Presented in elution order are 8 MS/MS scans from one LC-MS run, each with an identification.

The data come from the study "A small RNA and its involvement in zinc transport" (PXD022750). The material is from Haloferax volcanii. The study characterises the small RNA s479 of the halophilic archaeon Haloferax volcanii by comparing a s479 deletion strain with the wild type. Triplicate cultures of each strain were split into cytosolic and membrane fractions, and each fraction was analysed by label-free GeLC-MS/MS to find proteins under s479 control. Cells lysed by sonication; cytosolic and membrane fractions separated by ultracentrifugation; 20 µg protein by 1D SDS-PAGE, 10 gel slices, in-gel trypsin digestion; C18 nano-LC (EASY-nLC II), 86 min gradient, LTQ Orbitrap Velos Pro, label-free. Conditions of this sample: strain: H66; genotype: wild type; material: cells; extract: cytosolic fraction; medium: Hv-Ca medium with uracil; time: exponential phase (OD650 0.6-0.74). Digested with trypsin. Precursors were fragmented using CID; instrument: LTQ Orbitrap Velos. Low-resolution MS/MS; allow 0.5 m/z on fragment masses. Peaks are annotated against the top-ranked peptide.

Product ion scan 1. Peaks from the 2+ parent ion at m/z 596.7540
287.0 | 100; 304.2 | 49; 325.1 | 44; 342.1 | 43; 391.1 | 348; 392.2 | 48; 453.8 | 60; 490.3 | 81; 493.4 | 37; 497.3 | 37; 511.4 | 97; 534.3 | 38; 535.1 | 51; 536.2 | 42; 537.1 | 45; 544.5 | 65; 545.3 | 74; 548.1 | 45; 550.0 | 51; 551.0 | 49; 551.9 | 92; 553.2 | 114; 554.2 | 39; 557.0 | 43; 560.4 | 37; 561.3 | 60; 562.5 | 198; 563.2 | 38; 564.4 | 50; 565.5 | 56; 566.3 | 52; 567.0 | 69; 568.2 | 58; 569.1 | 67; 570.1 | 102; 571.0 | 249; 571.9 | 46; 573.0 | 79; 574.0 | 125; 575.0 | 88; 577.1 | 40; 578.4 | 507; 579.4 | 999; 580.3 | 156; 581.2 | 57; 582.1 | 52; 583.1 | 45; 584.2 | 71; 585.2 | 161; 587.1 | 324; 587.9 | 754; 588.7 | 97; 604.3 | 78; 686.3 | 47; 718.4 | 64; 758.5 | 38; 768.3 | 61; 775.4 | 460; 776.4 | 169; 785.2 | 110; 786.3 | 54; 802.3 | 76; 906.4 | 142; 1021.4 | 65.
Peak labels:
304.2 y2 +ER
391.1 y3 +S
490.3 y4 +V
604.3 y5 +N
718.4 y6 +N
775.4 y7 +G
906.4 y8 +M
1021.4 y9 +D
511.4 y9++
287.0 b3 +GND
802.3 b8
587.9 precursor-H2O++
392.2 y3 13C
776.4 y7 13C
Assignment: GNDMGNNVSER - 99%
Theoretical neutral mass: 1191.4938 Da
Protein: CDC48 family AAA ATPase (FQA18_03900, A0A558GDU7)
Taxon: Haloferax volcanii
Precursor neutral mass: 1191.493 Da

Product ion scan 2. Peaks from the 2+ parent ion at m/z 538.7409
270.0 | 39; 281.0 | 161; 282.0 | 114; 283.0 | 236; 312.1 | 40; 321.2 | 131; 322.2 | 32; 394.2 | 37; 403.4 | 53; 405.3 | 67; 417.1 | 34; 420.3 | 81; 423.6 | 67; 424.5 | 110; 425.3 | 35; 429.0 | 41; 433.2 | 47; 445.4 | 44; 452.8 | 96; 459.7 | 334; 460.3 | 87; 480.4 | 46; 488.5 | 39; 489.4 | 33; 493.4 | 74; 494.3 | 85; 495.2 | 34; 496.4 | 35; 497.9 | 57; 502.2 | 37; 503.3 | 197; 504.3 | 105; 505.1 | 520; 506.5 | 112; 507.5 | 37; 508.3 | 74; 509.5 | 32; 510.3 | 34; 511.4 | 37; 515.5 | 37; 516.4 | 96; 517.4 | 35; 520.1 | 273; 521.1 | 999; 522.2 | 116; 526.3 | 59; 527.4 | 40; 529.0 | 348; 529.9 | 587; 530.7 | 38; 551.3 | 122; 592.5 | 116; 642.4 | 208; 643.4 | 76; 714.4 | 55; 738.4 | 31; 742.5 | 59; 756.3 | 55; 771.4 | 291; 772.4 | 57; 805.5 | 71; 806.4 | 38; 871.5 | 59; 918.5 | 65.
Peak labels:
321.2 y3 +SSK
420.3 y4 +V
551.3 y5 +M
714.4 y6 +Y
771.4 y7 +G
918.5 y8 +M(ox)
459.7 y8++
503.3 y9++ +S
526.3 b5
756.3 b7 +MV
508.3 b5-H2O
738.4 b7-H2O
529.9 precursor-H2O++
772.4 y7 13C
Assignment: ASM(ox)GYMVSSK - 99%
Theoretical neutral mass: 1075.4678 Da
Protein: Proteasome subunit beta (psmB, D4GYZ1)
Taxon: Haloferax volcanii
Precursor neutral mass: 1075.467 Da

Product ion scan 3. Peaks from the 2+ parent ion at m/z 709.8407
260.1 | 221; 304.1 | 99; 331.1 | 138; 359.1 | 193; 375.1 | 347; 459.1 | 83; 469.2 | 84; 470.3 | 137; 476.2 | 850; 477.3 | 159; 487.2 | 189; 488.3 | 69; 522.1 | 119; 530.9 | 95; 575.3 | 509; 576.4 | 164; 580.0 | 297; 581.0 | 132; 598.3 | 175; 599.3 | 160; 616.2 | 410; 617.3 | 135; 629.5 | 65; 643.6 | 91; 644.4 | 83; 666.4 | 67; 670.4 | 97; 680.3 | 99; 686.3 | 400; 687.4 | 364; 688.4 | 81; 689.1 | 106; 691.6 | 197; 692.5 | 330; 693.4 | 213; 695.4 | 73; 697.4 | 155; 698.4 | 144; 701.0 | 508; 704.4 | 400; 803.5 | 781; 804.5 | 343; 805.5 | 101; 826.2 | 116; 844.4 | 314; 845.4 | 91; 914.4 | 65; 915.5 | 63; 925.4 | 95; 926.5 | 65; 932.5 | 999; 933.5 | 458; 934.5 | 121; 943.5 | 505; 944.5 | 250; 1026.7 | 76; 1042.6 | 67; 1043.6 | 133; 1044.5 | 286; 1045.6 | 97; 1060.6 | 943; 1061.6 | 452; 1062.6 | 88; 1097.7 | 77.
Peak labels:
304.1 y2 +ER
375.1 y3 +A
476.2 y4 +T
575.3 y5 +V
704.4 y6 +E
803.5 y7 +V
932.5 y8 +E
1060.6 y9 +Q
530.9 y9++
666.4 y12++ +GDV
260.1 b3 +SGD
359.1 b4 +V
487.2 b5 +Q
616.2 b6 +E
844.4 b8 +VE
943.5 b9 +V
1044.5 b10 +T
914.4 y8-H2O
1042.6 y9-H2O
469.2 b5-H2O
598.3 b6-H2O
925.4 b9-H2O
1097.7 b11-H2O
331.1 a4
701.0 precursor-H2O++
477.3 y4 13C
488.3 b5 13C
576.4 y5 13C
617.3 b6 13C
804.5 y7 13C
845.4 b8 13C
933.5 y8 13C
944.5 b9 13C
1045.6 b10 13C
1061.6 y9 13C
Assignment: SGDVQEVEVTAER - 99%
Theoretical neutral mass: 1417.6685 Da
Precursor neutral mass: 1417.667 Da

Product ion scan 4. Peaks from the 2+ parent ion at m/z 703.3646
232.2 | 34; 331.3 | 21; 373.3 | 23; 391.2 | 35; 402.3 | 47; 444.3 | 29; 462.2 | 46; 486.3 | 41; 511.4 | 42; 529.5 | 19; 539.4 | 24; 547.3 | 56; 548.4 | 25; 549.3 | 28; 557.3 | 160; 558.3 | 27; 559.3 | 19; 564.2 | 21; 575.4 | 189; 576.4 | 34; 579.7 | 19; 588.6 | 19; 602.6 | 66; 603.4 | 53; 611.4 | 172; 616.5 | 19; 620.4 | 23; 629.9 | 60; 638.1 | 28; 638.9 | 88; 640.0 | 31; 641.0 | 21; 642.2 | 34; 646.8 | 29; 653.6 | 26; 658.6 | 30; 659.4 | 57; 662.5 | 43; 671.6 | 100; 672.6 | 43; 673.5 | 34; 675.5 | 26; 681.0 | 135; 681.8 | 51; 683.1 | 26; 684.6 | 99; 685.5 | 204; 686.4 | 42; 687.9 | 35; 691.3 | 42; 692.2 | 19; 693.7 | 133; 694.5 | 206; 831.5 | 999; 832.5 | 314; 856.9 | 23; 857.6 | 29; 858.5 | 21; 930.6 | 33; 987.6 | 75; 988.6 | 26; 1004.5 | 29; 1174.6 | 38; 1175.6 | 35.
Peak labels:
232.2 y2 +GR
331.3 y3 +V
402.3 y4 +A
549.3 y5 +F
620.4 y6 +A
831.5 y8 +PN
930.6 y9 +V
611.4 y12++ +SM(ox)G
575.4 b6
857.6 b9 +PNA
1004.5 b10 +F
557.3 b6-H2O
547.3 a6
694.5 precursor-H2O++
558.3 b6-H2O 13C
576.4 b6 13C
832.5 y8 13C
858.5 b9 13C
Assignment: IASM(ox)GVPNAFAVGR - 99%
Theoretical neutral mass: 1404.7184 Da
Protein: M48 family metalloprotease (JK351_17645, A0A8T5CSE8)
Taxon: Haloferax volcanii
Precursor neutral mass: 1404.715 Da

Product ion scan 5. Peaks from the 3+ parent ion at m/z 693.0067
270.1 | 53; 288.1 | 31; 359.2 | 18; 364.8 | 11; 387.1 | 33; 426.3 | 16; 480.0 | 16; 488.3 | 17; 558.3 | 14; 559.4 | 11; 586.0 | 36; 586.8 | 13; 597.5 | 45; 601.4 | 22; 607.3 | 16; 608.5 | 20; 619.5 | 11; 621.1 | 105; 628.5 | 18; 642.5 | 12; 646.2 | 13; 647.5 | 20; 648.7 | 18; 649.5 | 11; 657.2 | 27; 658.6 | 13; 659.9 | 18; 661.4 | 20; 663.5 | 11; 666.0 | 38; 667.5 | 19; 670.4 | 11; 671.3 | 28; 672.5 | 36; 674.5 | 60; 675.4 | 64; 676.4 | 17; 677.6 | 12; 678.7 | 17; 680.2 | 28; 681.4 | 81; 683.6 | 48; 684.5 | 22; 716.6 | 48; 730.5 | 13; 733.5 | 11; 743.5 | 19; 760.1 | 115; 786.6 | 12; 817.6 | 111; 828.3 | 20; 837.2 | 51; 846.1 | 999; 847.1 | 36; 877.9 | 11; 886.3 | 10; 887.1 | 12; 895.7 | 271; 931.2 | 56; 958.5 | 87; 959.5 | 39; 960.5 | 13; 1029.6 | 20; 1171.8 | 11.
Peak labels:
716.6 y13++
760.1 y14++ +S
817.6 y15++ +D
846.1 y16++ +G
895.7 y17++ +V
597.5 y17+++
931.2 y18++ +A
621.1 y18+++
288.1 b3 +DTA
387.1 b4 +V
270.1 b3-H2O
Assignment: DTAVGDSTDDQTAALAELRK - 90%
Theoretical neutral mass: 2075.9971 Da
Precursor neutral mass: 2075.998 Da

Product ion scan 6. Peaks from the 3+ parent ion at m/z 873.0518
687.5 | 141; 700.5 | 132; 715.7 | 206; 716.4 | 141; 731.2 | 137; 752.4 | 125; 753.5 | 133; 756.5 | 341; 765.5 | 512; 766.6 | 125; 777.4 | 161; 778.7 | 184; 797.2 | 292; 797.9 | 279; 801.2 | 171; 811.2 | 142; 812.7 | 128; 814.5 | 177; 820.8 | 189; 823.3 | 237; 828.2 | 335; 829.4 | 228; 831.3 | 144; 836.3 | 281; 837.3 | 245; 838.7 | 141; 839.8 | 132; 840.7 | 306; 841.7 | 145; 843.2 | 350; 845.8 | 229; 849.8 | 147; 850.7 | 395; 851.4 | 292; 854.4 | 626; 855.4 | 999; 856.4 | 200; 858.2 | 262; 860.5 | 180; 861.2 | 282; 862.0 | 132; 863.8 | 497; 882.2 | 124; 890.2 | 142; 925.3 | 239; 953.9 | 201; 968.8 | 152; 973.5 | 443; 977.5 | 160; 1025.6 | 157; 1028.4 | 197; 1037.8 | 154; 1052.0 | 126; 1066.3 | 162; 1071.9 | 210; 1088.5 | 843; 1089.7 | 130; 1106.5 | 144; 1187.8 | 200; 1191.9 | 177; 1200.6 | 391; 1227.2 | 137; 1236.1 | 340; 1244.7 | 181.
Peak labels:
973.5 y9
1088.5 y10 +D
752.4 b7
1028.4 b9 +EF
715.7 b13++
765.5 b14++ +V
1200.6 b22++
1236.1 b23++ +A
756.5 b14-H2O++
687.5 y13++ or b12++
1089.7 y10 13C
Assignment: HVEEDAAEFESEGVDPDEAETLAK - 90%
Theoretical neutral mass: 2616.1351 Da
Protein: Cobaltochelatase subunit CobN (cobN, A0A8T5CIJ4)
Taxon: Haloferax volcanii
Precursor neutral mass: 2616.134 Da

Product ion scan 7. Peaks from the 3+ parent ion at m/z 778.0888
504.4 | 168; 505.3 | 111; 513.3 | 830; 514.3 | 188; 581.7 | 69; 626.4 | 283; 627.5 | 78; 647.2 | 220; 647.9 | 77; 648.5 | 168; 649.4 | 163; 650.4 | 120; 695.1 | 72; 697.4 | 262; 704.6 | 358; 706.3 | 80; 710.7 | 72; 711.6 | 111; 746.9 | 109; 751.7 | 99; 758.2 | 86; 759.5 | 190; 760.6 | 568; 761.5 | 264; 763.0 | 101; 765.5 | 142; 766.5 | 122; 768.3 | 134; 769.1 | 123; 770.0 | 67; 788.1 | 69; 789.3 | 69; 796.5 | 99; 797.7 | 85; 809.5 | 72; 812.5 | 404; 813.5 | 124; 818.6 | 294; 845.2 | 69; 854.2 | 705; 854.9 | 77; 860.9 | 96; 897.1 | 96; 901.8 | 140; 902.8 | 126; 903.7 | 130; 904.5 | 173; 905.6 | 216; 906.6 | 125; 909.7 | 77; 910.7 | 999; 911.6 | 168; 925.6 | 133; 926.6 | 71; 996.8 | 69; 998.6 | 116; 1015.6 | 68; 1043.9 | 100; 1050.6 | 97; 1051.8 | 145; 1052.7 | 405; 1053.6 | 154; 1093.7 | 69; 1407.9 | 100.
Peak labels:
513.3 y5
626.4 y6 +L
697.4 y7 +A
812.5 y8 +D
925.6 y9 +L
1052.7 y20++
504.4 b9++
704.6 b13++
760.6 b14++ +L
818.6 b15++ +D
854.2 b16++ +A
910.7 b17++ +L
1093.7 y11-H2O
809.5 b15-H2O++
845.2 b16-H2O++
514.3 y5 13C
627.5 y6 13C
813.5 y8 13C
926.6 y9 13C
Assignment: VELDAPRPETLDALDALPAVAR - 90%
Theoretical neutral mass: 2331.2434 Da
Protein: Glycosyltransferase (FQA18_07530, A0A558GBY0)
Taxon: Haloferax volcanii
Precursor neutral mass: 2331.245 Da

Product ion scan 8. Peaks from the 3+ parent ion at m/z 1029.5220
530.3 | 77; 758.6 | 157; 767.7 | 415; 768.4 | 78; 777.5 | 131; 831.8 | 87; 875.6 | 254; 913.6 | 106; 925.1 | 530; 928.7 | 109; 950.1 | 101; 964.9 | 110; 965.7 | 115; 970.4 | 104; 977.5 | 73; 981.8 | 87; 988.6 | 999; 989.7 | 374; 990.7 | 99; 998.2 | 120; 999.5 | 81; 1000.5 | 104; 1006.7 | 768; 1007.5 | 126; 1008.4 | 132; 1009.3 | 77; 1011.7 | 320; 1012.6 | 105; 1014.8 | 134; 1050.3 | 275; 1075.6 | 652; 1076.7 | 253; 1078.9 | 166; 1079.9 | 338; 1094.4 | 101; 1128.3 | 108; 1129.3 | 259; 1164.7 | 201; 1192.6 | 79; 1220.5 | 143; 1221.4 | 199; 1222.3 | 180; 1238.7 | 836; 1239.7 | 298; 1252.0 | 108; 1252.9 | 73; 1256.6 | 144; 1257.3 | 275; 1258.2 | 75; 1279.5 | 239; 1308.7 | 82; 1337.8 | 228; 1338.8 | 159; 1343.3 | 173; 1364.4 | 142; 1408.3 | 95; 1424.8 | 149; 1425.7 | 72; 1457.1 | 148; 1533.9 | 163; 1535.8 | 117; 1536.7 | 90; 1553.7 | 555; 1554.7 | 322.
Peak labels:
530.3 y5
988.6 y9
1075.6 y10 +S
1238.7 y11 +Y
1337.8 y12 +V
1533.9 y14 +PV
767.7 y14++
1252.0 y22++
1308.7 y23++ +I
1424.8 b12
1553.7 b13 +E
777.5 b13++
875.6 b15++ +PV
925.1 b16++ +V
1006.7 b17++ +Y
1050.3 b18++ +S
1279.5 b22++
1343.3 b23++ +Q
1457.1 b26++ +GAV
758.6 y14-H2O++
1535.8 b13-H2O
768.4 b13-H2O++
989.7 y9 13C
1076.7 y10 13C
1239.7 y11 13C
1338.8 y12 13C
1425.7 b12 13C
1536.7 b13-H2O 13C
1554.7 b13 13C
Assignment: ELLDIDAEM(ox)HQLEPVVYSPTFIQGAVR - 98%
Theoretical neutral mass: 3085.5430 Da
Protein: AAA family ATPase (FQA18_00705, A0A558GFI9)
Taxon: Haloferax volcanii
Precursor neutral mass: 3085.544 Da